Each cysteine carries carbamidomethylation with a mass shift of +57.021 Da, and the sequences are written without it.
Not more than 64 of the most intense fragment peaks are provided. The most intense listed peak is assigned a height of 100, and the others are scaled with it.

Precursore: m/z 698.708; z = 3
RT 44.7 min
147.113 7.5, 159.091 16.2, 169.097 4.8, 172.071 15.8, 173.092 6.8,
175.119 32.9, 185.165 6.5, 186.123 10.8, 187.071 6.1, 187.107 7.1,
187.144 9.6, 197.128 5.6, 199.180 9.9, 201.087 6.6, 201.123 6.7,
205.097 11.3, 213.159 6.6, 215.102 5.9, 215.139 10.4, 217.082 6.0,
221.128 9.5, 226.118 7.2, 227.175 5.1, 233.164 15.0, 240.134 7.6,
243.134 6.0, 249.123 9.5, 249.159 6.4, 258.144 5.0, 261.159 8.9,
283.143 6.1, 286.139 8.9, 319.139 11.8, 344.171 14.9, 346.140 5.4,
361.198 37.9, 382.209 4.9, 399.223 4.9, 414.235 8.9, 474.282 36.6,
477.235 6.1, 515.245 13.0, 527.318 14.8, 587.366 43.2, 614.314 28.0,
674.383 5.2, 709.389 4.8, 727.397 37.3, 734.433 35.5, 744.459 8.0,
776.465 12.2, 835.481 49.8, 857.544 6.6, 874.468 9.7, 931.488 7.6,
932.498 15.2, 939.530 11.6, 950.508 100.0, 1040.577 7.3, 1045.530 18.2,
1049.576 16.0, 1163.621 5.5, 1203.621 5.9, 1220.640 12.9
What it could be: {"AEKGEVLFGNVDTFLIWR": 0.99}
Molecular formula: C98H148N24O27
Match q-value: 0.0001
Annotation: y1 = 175.12; y2 = 361.20; y3 = 474.28; y4 = 587.37; y5 = 734.43; y6 = 835.48; y7 = 950.51; y8 = 1049.58; y9 = 1163.62; y10 = 1220.64; b2 = 201.09; b5 = 515.25; b6 = 614.31; b7 = 727.40; b8 = 874.47; b9 = 931.49; b10 = 1045.53; y2-NH3 = 344.17; y7-H2O = 932.50; y10-NH3 = 1203.62; b5-H2O++ = 249.12; b7-H2O = 709.39; a2 = 173.09; int. GN = 172.07; int. VL-CO = 185.17; int. KG = 186.12; int. GE = 187.07; int. VD-CO = 187.11; int. LI-CO = 199.18; int. FG = 205.10; int. VL = 213.16; int. VD = 215.10; int. DT = 217.08; int. LI = 227.18; int. LF-CO = 233.16; int. EK-H2O = 240.13; int. EK = 258.14; int. LF = 261.16; int. GEV = 286.14; int. FGN = 319.14; int. GEVL = 399.22; int. KGEV = 414.24; int. DTFL = 477.24; Imm-W = 159.09

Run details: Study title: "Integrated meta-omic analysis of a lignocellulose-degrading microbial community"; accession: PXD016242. The sample: organism: SEM1b microbial consortium (Ruminiclostridium thermocellum, Coprothermobacter proteolyticus, Methanothermobacter thermautotrophicus and others); material: cells from culture; medium: spruce cellulose medium; time: 18 h. Peptides were generated by digestion with trypsin. Precursors were fragmented using HCD; instrument: Q Exactive.